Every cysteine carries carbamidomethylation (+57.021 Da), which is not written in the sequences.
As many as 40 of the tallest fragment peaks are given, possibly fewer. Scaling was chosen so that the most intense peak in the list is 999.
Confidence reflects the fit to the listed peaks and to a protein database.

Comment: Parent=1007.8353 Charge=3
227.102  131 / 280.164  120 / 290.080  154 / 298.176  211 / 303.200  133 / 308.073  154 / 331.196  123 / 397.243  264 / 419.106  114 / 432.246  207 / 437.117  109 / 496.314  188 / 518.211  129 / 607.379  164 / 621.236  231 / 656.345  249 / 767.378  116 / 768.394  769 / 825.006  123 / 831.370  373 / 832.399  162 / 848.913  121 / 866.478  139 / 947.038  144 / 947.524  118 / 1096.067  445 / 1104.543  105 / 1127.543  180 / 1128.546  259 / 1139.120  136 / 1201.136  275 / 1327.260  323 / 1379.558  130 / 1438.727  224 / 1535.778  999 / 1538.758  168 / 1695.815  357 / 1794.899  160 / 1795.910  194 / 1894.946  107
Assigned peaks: none
Possible identities: unidentified
Neutral mass: 3020.484 Da

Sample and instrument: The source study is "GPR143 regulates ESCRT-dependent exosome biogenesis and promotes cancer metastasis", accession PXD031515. The sample was prepared from Homo sapiens. Measurements were performed with Q Exactive as the instrument.